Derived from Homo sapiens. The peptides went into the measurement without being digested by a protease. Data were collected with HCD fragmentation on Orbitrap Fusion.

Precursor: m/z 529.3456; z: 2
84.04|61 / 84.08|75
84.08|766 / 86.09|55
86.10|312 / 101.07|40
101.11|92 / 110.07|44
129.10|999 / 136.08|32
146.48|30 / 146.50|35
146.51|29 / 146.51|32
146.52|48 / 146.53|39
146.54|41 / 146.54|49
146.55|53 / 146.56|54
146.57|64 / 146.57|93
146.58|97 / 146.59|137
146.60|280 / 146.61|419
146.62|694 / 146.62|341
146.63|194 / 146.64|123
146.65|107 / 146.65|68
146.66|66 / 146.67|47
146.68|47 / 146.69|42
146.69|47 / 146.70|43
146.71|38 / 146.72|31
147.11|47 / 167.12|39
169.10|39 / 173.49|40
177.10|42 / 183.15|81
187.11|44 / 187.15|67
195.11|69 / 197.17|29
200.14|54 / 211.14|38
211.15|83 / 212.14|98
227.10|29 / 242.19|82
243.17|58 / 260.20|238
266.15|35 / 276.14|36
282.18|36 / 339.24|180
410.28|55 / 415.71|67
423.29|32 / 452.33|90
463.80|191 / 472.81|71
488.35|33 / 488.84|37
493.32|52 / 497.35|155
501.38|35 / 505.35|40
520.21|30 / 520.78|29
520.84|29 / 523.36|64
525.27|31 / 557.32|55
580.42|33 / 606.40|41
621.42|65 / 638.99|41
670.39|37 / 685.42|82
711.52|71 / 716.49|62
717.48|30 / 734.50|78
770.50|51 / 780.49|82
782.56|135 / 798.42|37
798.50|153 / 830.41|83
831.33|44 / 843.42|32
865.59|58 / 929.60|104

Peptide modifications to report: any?
Yes, modified as follows: oxidation on M2.

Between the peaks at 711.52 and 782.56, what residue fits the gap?
That is a gap of 71.04, so it matches alanine (A) (residue mass 71.04).

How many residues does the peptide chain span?
The peptide has 9 residues.

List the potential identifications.
#1 KM(ox)APLKIKL | very strong, 99%

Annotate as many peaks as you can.
84.08 immonium K-NH3
86.10 immonium L/I
260.20 y2
463.80 b8++
497.35 precursor-CH4SO++
798.50 b7
782.56 y7
929.60 y8
212.14 b2-CH4SO
101.11 a1
685.42 b6
242.19 y2-H2O
780.49 b7-H2O
734.50 b7-CH4SO
711.52 y6
621.42 b6-CH4SO
243.17 y2-NH3
865.59 y8-CH4SO
557.32 b5
493.32 b5-CH4SO
770.50 a7
276.14 b2
501.38 y4
520.84 precursor-NH3++